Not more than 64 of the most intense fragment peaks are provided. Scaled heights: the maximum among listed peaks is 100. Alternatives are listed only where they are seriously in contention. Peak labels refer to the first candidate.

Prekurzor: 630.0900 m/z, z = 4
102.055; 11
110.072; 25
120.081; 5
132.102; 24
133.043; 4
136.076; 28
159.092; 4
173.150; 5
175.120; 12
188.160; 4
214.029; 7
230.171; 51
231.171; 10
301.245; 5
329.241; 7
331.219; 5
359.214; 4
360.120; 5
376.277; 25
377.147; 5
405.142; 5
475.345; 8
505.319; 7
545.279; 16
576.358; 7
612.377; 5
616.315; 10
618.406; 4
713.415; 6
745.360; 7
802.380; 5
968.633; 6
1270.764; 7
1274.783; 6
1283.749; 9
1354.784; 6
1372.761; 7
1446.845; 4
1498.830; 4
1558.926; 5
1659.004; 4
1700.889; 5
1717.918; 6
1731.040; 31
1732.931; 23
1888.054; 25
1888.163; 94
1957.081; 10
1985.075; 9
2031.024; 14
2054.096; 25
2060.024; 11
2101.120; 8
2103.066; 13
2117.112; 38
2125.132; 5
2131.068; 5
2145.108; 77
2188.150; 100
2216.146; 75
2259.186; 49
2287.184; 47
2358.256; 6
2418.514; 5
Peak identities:
y1: 132.10
y2: 231.17
b1: 359.21
b3: 545.28
b4: 616.32
b5: 745.36
b6: 802.38
b12: 1717.92
b15: 1985.08
b16: 2145.11
b17: 2216.15
b18: 2287.18
b12-NH3: 1700.89
a1: 331.22
a15: 1957.08
a16: 2117.11
a17: 2188.15
a18: 2259.19
imm(E): 102.06
imm(C(cam)): 133.04
tag ion: 230.17
Possible peptides:
#1 [+229.1629]-EGEAEGAETTK[+229.1629]RPAVC[+57.0215]AAVL	99%
Elemental formula: C101[13C]8H183N27[15N]2O36S
Monoisotopic mass: 2516.3310 Da
Precursor mass error: -0.1 ppm
Share of listed intensity explained: 53%
Bond coverage: 11 of 19
From protein: Serine/threonine-protein kinase Chk2 (CHEK2, O96017)
Protein positions: 524-543
Species: Homo sapiens
Order not fixed by the main ion series: G2-E3, A7-R12, P13-V15

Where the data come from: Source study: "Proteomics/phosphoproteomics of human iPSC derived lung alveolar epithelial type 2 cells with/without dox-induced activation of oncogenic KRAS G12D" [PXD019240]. This sample is of Homo sapiens origin. Sample conditions: strain: iPSC line with NKX2-1 GFP and SFTPC tdTomato reporters; material: iPSC-derived alveolar epithelial type 2 cells; genotype: doxycycline-inducible KRAS G12D in AAVS1; extract: whole proteome; tmt mix: doxycycline vs vehicle. The protein sample was treated with trypsin for digestion. The mass spectrometer used for acquisition was Q Exactive HF-X. Processing: isotope clusters collapsed and converted to charge 1; other peaks left as measured.